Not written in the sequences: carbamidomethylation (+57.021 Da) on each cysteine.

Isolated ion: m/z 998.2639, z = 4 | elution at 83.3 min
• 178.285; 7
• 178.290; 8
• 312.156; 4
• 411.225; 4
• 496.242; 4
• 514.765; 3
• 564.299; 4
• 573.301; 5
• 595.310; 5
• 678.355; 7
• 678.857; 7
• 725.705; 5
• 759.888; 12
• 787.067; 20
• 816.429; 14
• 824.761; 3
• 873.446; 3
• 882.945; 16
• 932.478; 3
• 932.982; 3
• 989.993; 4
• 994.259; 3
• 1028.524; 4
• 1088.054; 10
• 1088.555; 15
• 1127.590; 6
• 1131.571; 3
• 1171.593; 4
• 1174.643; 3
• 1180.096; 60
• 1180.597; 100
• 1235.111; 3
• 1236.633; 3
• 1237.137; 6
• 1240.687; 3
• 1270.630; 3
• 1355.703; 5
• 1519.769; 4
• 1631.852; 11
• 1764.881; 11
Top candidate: NKGVQAMLDAVIDYLPSPVDVPAIN(-nh3)GILDDGKDTPAER (less likely)
Annotation:
| m/z | ion |
|---|---|
| 312.156 | int. PVD |
| 411.225 | int. PVDV |
| 496.242 | int. PSPVD |
| 514.765 | b_10^2+ |
| 564.299 | b_11^2+ |
| 573.301 | y_5 |
| 595.310 | int. PSPVDV |
| 678.355 | b_13^2+ |
| 678.857 | b_13^2+ isotope |
| 725.705 | y_21^3+ |
| 759.888 | b_14^2+ |
| 787.067 | y_23^3+ |
| 816.429 | y_7 |
| 824.761 | y_24^3+ |
| 873.446 | y_8 |
| 882.945 | y_17^2+ |
| 932.478 | y_18^2+ |
| 932.982 | y_18^2+ isotope |
| 989.993 | y_19^2+ |
| 1028.524 | b_10 |
| 1088.054 | y_21^2+ |
| 1088.555 | y_21^2+ isotope |
| 1127.590 | b_11 |
| 1131.571 | y_22^2+ |
| 1171.593 | y_23-NH3^2+ |
| 1180.096 | y_23^2+ |
| 1180.597 | y_23^2+ isotope |
| 1236.633 | y_24^2+ |
| 1237.137 | y_24^2+ isotope |
| 1240.687 | b_12 |
| 1355.703 | b_13 |
| 1631.852 | b_15 |
| 1764.881 | y_17 |

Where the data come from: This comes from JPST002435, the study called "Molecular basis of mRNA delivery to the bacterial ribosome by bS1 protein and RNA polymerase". Material from Escherichia coli was analysed. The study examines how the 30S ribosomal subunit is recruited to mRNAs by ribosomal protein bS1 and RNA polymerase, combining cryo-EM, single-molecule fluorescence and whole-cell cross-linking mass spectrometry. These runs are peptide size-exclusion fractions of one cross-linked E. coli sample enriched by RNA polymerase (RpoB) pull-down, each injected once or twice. Recorded for this sample: fraction: peptide SEC fraction 5. enzyme=trypsin. Instrument: Orbitrap Fusion Lumos, HCD.